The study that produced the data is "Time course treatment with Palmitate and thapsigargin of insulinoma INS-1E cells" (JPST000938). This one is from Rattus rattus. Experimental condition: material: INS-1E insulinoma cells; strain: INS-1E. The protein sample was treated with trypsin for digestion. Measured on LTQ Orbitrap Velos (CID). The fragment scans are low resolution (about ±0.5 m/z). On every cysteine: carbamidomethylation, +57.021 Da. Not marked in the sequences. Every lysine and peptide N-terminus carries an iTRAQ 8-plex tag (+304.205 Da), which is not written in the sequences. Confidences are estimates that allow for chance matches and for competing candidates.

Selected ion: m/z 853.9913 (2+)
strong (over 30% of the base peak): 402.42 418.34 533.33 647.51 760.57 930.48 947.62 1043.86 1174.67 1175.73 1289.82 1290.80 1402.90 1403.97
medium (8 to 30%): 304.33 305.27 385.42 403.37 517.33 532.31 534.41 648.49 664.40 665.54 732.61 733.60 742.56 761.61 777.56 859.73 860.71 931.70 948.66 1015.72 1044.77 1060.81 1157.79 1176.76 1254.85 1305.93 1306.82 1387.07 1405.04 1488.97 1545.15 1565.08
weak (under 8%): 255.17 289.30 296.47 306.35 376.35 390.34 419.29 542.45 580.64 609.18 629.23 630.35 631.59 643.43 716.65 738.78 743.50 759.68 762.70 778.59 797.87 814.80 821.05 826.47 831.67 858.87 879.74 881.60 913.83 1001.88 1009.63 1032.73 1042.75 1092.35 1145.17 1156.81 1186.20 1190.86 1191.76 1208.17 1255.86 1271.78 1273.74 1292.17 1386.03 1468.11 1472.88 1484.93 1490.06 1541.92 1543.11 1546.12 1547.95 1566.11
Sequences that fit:
#1 LDNLVAIFDINR (99%)
Calculated mass: 1705.9670 Da; Cleavages seen: 10 of 11; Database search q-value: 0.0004; Protein: Transketolase (Tkt, P50137); Precursor neutral mass: 1705.968 Da; Order not shown by the fragments: N11-R12
Peak assignments: y2 +NR (289.30); y3 +I (402.42); y4 +D (517.33); y5 +F (664.40); y6 +I (777.56); y8 +VA (947.62); y9 +L (1060.81); y10 +N (1174.67); y11 +D (1289.82); b1 +L (418.34); b2 +D (533.33); b3 +N (647.51); b4 +L (760.57); b5 +V (859.73); b6 +A (930.48); b7 +I (1043.86); b8 +F (1190.86); b9 +D (1305.93); y3-17 (385.42); y6-18 (759.68); y9-18 (1042.75); y10-18 (1156.81); y10-17 (1157.79); y11-18 (1271.78); b3-17 (630.35); b4-18 (742.56); a1 (390.34); a4 (732.61); a7 (1015.72); y3+i (403.37); b1+i (419.29); b2+i (534.41); b3+i (648.49); y5+i (665.54); b4+i (761.61); y6+i (778.59); b5+i (860.71); y8+i (948.66); b7+i (1044.77); y10+i (1175.73); b8+i (1191.76); y11+i (1290.80); b9+i (1306.82)